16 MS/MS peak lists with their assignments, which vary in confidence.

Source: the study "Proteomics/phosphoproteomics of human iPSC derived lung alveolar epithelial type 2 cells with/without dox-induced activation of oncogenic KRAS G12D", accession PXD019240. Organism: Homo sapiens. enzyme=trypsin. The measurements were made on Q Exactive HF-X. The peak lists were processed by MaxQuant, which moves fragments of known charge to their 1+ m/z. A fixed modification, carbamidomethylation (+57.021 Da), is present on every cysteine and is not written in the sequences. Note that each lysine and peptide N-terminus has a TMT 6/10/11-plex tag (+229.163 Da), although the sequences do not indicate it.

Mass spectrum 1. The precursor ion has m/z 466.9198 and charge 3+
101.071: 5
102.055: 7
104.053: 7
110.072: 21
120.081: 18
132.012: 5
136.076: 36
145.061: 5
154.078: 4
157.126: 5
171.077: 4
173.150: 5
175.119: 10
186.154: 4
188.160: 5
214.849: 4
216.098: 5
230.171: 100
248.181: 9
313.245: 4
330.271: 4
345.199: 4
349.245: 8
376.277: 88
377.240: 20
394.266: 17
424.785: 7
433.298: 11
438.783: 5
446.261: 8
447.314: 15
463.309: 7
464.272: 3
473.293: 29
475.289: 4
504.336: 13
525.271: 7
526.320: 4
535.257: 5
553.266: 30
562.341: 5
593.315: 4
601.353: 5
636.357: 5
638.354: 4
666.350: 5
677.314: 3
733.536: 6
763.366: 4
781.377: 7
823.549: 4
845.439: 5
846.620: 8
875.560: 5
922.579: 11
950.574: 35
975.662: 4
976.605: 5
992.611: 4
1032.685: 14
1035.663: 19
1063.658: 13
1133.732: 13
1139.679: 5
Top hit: YCLDNGAK
Est. probability: 99%
Alternative assignments: none in contention
PTMs: only the fixed ones
Theoretical neutral mass: 1397.7379 Da
Explained intensity: 43%
Source protein: Phosphoglycerate kinase 2 (PGK2, P07205)
Measured neutral mass: 1397.738 Da
Fragment ions:
230.171,tag ion
376.277,y1
136.076,imm Y
553.266,b2
447.314,y2
504.336,y3
781.377,b4
525.271,a2
601.353,y4-NH3
535.257,b2-H2O
666.350,b3
638.354,a3
763.366,b4-H2O

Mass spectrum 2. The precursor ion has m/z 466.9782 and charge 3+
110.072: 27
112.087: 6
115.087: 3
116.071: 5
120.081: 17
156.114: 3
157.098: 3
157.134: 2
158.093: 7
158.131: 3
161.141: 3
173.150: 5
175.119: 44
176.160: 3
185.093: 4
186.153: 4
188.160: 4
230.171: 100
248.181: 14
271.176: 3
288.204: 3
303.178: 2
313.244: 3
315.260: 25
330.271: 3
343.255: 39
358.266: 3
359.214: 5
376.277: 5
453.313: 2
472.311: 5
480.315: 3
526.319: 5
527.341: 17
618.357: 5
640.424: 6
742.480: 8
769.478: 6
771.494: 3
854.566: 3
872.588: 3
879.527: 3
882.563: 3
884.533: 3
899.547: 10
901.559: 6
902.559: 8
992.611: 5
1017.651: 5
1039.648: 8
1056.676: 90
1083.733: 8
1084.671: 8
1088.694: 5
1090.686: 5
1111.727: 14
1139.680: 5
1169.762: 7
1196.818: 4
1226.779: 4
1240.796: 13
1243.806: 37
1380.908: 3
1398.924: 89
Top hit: LPSLNKLR
Est. probability: 99%
Alternative assignments: none in contention
PTMs: only the fixed ones
Theoretical neutral mass: 1397.9124 Da
Explained intensity: 64%
Source protein: Acidic leucine-rich nuclear phosphoprotein 32 family member E (ANP32E, Q9BTT0)
Measured neutral mass: 1397.913 Da
Fragment ions:
230.171,tag ion
1056.676,y7
1398.924,p
175.119,y1
343.255,b1
315.260,a1
527.341,b3
1111.727,b6
1083.733,a6
742.480,y4-NH3
1039.648,y7-NH3
158.093,y1-NH3
769.478,internal PSLNK
640.424,b4
112.087,imm R-NH3
882.563,internal PSLNKL
288.204,y2
271.176,y2-NH3
872.588,y5
480.315,y6++

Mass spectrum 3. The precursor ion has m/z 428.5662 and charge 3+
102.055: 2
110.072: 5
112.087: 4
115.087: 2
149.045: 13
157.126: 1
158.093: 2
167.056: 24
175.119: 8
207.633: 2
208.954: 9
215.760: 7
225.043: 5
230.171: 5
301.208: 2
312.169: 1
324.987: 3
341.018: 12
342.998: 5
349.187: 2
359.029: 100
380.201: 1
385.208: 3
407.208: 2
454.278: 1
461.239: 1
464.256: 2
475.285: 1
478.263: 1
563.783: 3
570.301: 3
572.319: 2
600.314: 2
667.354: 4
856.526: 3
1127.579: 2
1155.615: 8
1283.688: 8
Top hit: ACRPPGSPGR
Est. probability: 90%
Alternative assignments: none in contention
PTMs: only the fixed ones
Theoretical neutral mass: 1282.6767 Da
Explained intensity: 16%
Source protein: Protein phosphatase 1 regulatory subunit 3D (PPP1R3D, O95685)
Measured neutral mass: 1282.677 Da
Fragment ions:
1283.688,p
175.119,y1
230.171,tag ion
667.354,y7
112.087,imm R-NH3
570.301,y6
158.093,y1-NH3
301.208,b1
349.187,b4-NH3++
600.314,b3-NH3
461.239,b2
312.169,y3-NH3

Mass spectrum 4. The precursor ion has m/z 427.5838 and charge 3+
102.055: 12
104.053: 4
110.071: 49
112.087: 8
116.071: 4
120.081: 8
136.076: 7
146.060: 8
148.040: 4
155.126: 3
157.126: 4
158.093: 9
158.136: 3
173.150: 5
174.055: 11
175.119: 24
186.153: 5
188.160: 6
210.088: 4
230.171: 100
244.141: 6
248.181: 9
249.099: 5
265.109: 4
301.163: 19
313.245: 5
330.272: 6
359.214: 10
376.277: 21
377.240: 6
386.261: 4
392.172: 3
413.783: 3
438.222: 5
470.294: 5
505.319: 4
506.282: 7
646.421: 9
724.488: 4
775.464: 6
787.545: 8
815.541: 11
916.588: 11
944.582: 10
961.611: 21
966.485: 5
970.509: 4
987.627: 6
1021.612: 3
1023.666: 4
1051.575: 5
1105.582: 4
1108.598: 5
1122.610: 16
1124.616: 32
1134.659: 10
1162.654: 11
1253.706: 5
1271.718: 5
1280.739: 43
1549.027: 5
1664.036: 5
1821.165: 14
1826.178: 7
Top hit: FEEGKGR
Est. probability: 90%
Alternative assignments: none in contention
PTMs: only the fixed ones
Theoretical neutral mass: 1279.7290 Da
Explained intensity: 34%
Source protein: Cytosolic acyl coenzyme A thioester hydrolase (ACOT7, O00154)
Measured neutral mass: 1279.730 Da
Fragment ions:
230.171,tag ion
1280.739,p
175.119,y1
102.055,imm E
646.421,y4
158.093,y1-NH3
112.087,imm R-NH3
120.081,imm F
506.282,b2
377.240,b1
775.464,y5

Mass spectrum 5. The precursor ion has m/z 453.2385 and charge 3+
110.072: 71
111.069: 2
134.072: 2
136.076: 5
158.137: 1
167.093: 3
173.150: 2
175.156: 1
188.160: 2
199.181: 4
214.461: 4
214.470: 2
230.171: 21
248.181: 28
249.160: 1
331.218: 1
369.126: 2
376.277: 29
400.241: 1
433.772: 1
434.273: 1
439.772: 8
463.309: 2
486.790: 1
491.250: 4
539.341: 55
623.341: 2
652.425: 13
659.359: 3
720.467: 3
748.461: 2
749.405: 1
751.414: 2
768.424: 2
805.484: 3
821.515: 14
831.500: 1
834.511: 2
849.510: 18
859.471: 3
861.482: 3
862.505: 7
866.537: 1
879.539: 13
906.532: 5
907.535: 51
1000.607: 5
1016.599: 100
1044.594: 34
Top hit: TCPFCSK
Est. probability: 90%
Alternative assignments: none in contention
PTMs: only the fixed ones
Theoretical neutral mass: 1356.6936 Da
Explained intensity: 11%
Source protein: Prostaglandin E synthase 2 (PTGES2, Q9H7Z7)
Measured neutral mass: 1356.694 Da
Fragment ions:
376.277,y1
230.171,tag ion
491.250,b2
623.341,y3
463.309,y2
331.218,b1

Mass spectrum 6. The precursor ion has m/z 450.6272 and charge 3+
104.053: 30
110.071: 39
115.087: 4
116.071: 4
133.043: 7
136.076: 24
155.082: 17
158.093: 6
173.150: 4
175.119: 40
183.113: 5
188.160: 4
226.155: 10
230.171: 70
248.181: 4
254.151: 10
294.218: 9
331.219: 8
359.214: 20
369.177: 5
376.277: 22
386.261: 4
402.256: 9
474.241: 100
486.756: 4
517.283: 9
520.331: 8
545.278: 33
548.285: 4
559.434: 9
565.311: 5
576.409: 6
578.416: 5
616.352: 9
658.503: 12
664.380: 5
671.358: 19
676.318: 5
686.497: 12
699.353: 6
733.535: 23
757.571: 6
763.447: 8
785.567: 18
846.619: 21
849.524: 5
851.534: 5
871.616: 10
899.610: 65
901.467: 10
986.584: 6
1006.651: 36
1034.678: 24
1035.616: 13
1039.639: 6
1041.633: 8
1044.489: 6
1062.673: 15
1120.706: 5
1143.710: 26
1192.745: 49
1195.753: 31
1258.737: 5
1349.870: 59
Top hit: KVVNYIR
Est. probability: 75%
Alternative assignments: KVVQVYR (prob. 25%)
More than one peptide fits the precursor and some of the fragments.
Measured neutral mass: 1348.860 Da
Fragment ions, taking the likeliest candidate:
230.171,tag ion
899.610,b4
1349.870,p
175.119,y1
1034.678,a5
136.076,imm Y
785.567,b3
1062.673,b5
686.497,b2
658.503,a2
871.616,a4
559.434,a1
294.218,b1++
763.447,y6
158.093,y1-NH3
757.571,a3
664.380,y5
565.311,y4
548.285,y4-NH3

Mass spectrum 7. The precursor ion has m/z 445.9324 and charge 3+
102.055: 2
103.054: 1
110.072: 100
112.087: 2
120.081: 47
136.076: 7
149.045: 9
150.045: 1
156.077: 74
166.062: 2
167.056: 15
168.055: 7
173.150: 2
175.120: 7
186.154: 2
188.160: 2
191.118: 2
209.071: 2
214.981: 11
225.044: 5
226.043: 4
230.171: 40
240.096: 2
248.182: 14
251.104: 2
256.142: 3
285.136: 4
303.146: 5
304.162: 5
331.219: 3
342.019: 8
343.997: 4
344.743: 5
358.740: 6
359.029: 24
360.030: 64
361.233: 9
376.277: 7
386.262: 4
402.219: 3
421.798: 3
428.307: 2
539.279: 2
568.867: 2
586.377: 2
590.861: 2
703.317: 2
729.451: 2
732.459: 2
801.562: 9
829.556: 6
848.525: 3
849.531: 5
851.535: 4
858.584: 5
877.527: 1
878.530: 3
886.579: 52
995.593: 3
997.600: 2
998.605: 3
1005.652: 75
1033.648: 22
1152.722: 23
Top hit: EKLGFFH
Est. probability: 95%
Alternative assignments: none in contention
PTMs: only the fixed ones
Theoretical neutral mass: 1334.7753 Da
Explained intensity: 60%
Source protein: Glia maturation factor beta (GMFB, P60983)
Measured neutral mass: 1334.775 Da
Fragment ions:
110.072,imm H
1005.652,a5
156.077,y1
886.579,b4
120.081,imm F
230.171,tag ion
1033.648,b5
801.562,a3
829.556,b3
358.740,b2++
858.584,a4
303.146,y2
285.136,y2-H2O
331.219,a1
590.861,b6++
102.055,imm E

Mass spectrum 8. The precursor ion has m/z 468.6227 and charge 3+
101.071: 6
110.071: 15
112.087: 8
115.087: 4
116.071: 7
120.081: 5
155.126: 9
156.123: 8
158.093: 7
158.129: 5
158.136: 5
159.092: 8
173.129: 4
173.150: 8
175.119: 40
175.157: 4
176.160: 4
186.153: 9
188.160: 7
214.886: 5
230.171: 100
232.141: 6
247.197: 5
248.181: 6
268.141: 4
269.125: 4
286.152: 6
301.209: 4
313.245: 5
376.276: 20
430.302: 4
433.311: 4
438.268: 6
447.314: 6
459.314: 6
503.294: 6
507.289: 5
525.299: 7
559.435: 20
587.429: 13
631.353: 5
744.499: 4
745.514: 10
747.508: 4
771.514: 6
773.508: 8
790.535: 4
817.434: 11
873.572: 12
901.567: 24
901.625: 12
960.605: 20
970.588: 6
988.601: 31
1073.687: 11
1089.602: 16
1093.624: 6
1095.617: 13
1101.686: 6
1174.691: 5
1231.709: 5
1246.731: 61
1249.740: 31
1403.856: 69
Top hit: KWQSIQR
Est. probability: 99%
Alternative assignments: none in contention
PTMs: only the fixed ones
Theoretical neutral mass: 1402.8451 Da
Explained intensity: 55%
Source protein: Formin-binding protein 4 (FNBP4, Q8N3X1)
Measured neutral mass: 1402.846 Da
Fragment ions:
230.171,tag ion
1403.856,p
175.119,y1
988.601,b4
901.567,b3
960.605,a4
559.435,a1
587.429,b1
873.572,a3
1073.687,a5
817.434,y6
745.514,a2
773.508,b2
159.092,imm W
112.087,imm R-NH3
158.093,y1-NH3
503.294,y4
101.071,imm Q
286.152,y2-NH3
970.588,b4-H2O
1101.686,b5
631.353,y5

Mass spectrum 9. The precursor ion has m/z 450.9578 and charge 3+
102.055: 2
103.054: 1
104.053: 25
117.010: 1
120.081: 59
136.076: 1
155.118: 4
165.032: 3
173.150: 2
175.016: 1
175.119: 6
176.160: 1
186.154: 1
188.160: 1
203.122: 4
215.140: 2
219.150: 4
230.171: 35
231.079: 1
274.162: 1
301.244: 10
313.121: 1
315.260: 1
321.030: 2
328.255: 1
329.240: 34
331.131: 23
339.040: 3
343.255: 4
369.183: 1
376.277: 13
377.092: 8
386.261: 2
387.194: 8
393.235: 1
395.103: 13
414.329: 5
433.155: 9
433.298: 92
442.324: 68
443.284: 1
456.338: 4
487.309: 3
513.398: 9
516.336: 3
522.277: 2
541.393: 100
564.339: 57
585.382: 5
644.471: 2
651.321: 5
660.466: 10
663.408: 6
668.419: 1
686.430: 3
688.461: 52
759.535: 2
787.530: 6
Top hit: VLVFVMGK
Est. probability: 99%
Alternative assignments: none in contention
PTMs: only the fixed ones
Theoretical neutral mass: 1349.8511 Da
Explained intensity: 81%
Source protein: Profilin-2 (PFN2, P35080)
Measured neutral mass: 1349.852 Da
Fragment ions:
541.393,b3
433.298,y2
442.324,b2
120.081,imm F
564.339,y3
688.461,b4
230.171,tag ion
329.240,b1
104.053,imm M
376.277,y1
301.244,a1
660.466,a4
513.398,a3
787.530,b5
663.408,y4
414.329,a2
759.535,a5
274.162,y3-NH3++

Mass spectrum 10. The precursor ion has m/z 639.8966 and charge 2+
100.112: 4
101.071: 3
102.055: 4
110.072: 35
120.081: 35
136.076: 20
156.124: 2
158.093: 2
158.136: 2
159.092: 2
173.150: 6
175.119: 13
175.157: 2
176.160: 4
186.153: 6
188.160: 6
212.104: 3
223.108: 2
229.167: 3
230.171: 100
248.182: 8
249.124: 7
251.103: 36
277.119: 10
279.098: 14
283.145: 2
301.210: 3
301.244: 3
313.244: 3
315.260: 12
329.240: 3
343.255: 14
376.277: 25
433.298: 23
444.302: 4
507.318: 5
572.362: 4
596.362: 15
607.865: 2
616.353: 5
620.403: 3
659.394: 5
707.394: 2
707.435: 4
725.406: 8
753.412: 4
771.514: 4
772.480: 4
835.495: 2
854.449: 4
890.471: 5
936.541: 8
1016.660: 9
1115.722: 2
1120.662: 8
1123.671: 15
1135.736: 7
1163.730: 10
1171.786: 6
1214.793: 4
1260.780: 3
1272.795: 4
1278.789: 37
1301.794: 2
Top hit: ITQSLMK
Est. probability: 90%
Alternative assignments: none in contention
PTMs: only the fixed ones
Theoretical neutral mass: 1277.7783 Da
Explained intensity: 38%
Source protein: Centrosomal protein of 290 kDa (CEP290, O15078)
Measured neutral mass: 1277.779 Da
Fragment ions:
230.171,tag ion
1278.789,p
376.277,y1
343.255,b1
315.260,a1
936.541,y6
507.318,y2
659.394,b4
444.302,b2
707.435,y4
772.480,b5
572.362,b3
101.071,imm Q
620.403,y3
835.495,y5

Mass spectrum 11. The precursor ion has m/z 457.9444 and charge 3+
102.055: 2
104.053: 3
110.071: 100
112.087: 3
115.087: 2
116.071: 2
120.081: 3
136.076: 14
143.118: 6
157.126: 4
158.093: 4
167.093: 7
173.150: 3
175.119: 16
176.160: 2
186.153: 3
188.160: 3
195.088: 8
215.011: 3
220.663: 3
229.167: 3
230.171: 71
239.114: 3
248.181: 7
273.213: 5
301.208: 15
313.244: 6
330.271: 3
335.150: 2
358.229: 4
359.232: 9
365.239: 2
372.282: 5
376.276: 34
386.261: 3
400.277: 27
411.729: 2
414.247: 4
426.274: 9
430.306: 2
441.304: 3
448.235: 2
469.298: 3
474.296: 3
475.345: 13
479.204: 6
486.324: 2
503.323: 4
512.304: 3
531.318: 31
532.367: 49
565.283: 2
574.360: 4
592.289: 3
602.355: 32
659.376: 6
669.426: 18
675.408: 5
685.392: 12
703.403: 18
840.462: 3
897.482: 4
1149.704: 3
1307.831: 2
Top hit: AVMATHGVK
Est. probability: 99%
Alternative assignments: none in contention
PTMs: only the fixed ones
Theoretical neutral mass: 1370.8110 Da
Explained intensity: 74%
Source protein: DNA-directed RNA polymerase III subunit RPC1 (POLR3A, O14802)
Measured neutral mass: 1370.811 Da
Fragment ions:
110.071,imm H
230.171,tag ion
532.367,y3
376.276,y1
602.355,b4
531.318,b3
400.277,b2
669.426,y4
703.403,b5
301.208,b1
475.345,y2
685.392,b5-H2O
195.088,internal HG
167.093,internal HG-CO
372.282,a2
273.213,a1
675.408,a5
503.323,a3
897.482,b7
574.360,a4
104.053,imm M
840.462,b6
239.114,internal TH
411.729,b6-H2O++

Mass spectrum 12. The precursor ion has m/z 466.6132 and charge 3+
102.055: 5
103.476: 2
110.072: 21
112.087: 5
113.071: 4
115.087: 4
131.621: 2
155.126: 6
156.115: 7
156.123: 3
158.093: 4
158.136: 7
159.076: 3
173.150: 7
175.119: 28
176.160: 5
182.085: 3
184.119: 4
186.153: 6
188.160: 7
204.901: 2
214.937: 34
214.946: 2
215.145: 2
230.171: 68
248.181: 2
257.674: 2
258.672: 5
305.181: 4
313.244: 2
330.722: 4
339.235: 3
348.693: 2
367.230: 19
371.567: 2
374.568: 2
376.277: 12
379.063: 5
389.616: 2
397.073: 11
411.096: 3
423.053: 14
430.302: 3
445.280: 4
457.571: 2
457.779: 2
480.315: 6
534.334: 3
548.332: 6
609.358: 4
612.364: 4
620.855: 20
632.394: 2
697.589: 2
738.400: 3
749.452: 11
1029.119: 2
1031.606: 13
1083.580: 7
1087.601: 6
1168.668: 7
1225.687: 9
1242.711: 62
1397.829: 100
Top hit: HLEEKQR
Est. probability: 98%
Alternative assignments: none in contention
PTMs: only the fixed ones
Theoretical neutral mass: 1396.8192 Da
Explained intensity: 49%
Source protein: Oxysterol-binding protein-related protein 10 (OSBPL10, Q9BXB5)
Measured neutral mass: 1396.818 Da
Fragment ions:
1397.829,p
230.171,tag ion
175.119,y1
110.072,imm H
367.230,b1
1031.606,y6
480.315,b2
548.332,b5++
112.087,imm R-NH3
102.055,imm E
609.358,b3
305.181,b3++
158.093,y1-NH3
612.364,b6++
330.722,y3++
184.119,b1++
738.400,b4
339.235,a1

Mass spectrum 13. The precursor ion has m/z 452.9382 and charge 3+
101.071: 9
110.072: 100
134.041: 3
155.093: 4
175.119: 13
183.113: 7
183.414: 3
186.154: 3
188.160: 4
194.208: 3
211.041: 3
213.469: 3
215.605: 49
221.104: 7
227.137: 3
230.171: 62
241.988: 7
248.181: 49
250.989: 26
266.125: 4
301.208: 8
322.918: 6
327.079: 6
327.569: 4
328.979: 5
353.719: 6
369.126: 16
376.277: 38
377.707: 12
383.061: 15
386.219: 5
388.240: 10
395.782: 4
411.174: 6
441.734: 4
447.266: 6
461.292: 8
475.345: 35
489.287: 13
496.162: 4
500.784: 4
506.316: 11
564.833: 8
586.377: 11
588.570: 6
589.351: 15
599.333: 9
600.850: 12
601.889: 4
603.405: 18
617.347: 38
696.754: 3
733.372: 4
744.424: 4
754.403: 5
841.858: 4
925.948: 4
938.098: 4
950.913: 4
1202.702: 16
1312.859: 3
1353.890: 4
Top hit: ASTQHQVK
Est. probability: 99%
Alternative assignments: none in contention
PTMs: only the fixed ones
Theoretical neutral mass: 1355.7927 Da
Explained intensity: 53%
Source protein: Guanine nucleotide-binding protein-like 3-like protein (GNL3L, Q9NVN8)
Measured neutral mass: 1355.793 Da
Fragment ions:
110.072,imm H
230.171,tag ion
376.277,y1
617.347,b4
475.345,y2
603.405,y3
589.351,a4
489.287,b3
377.707,b5++
586.377,y3-NH3
388.240,b2
599.333,b4-H2O
101.071,imm Q
301.208,b1
461.292,a3
447.266,p-NH3+++
754.403,b5
441.734,b6++
266.125,internal QH

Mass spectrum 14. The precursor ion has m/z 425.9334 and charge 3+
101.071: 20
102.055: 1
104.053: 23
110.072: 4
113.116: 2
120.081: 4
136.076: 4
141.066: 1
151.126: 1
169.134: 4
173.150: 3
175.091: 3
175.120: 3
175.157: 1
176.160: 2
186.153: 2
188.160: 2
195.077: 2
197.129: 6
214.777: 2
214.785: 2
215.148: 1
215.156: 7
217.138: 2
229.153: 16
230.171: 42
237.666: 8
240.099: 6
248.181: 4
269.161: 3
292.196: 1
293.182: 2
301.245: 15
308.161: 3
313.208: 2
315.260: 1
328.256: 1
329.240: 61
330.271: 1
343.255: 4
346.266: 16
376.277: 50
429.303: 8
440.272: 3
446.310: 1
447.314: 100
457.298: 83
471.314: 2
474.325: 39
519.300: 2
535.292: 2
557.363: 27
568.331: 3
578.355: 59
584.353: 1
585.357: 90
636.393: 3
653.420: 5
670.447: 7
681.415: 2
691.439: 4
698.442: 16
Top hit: VQQLMAK
Est. probability: 99%
Alternative assignments: none in contention
PTMs: only the fixed ones
Theoretical neutral mass: 1274.7786 Da
Explained intensity: 77%
Source protein: Eukaryotic translation initiation factor 4 gamma 1 (EIF4G1, Q04637)
Measured neutral mass: 1274.778 Da
Fragment ions:
447.314,y2
585.357,b3
457.298,b2
329.240,b1
578.355,y3
376.277,y1
230.171,tag ion
557.363,a3
104.053,imm M
101.071,imm Q
698.442,b4
301.245,a1
429.303,a2
670.447,a4
691.439,y4
568.331,b3-NH3
440.272,b2-NH3
681.415,b4-NH3

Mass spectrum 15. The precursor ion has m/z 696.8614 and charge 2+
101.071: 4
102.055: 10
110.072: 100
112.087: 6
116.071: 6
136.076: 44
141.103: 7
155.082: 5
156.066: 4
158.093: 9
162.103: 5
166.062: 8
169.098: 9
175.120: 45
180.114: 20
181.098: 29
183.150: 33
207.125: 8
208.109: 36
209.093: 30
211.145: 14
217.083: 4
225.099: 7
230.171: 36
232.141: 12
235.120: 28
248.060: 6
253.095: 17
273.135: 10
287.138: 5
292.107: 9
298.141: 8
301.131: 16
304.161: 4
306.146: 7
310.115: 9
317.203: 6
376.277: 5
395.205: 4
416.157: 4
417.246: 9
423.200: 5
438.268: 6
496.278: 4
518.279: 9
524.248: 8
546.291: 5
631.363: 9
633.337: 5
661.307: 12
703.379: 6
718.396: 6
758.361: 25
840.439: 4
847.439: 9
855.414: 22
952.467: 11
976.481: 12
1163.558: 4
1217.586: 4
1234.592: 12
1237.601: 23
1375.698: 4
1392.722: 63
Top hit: SNSISEELER
Est. probability: 90%
Alternative assignments: none in contention
PTMs: only the fixed ones
Theoretical neutral mass: 1391.7095 Da
Explained intensity: 27%
Source protein: KAT8 regulatory NSL complex subunit 1 (KANSL1, Q7Z3B3)
Measured neutral mass: 1391.708 Da
Fragment ions:
1392.722,p
175.120,y1
230.171,tag ion
976.481,b7
102.055,imm E
417.246,y3
518.279,b3
631.363,b4
158.093,y1-NH3
847.439,b6
112.087,imm R-NH3
718.396,b5
317.203,b1
287.138,y2-NH3
546.291,y4
304.161,y2

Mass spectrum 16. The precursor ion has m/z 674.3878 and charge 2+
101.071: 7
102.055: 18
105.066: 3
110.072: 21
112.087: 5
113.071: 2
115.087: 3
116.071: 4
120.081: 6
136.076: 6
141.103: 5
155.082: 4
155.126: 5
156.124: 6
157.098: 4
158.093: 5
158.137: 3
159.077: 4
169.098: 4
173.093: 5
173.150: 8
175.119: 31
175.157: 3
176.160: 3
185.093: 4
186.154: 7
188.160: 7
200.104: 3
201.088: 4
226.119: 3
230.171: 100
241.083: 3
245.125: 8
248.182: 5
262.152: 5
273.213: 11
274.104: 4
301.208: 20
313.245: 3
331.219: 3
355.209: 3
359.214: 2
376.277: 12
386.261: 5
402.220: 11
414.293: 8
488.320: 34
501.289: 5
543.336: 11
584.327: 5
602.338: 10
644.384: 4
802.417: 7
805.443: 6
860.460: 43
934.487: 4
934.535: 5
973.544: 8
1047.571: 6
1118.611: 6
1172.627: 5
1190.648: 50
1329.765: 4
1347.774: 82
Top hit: AIETTDIISR
Est. probability: 99%
Alternative assignments: none in contention
PTMs: only the fixed ones
Theoretical neutral mass: 1346.7608 Da
Explained intensity: 59%
Source protein: Serine/threonine-protein phosphatase PGAM5, mitochondrial (PGAM5, Q96HS1)
Measured neutral mass: 1346.761 Da
Fragment ions:
230.171,tag ion
1347.774,p
860.460,b6
488.320,y4
175.119,y1
301.208,b1
102.055,imm E
543.336,b3
273.213,a1
414.293,b2
245.125,y2-NH3
973.544,b7
1047.571,y9
805.443,y7
158.093,y1-NH3
262.152,y2
112.087,imm R-NH3
644.384,b4
934.487,y8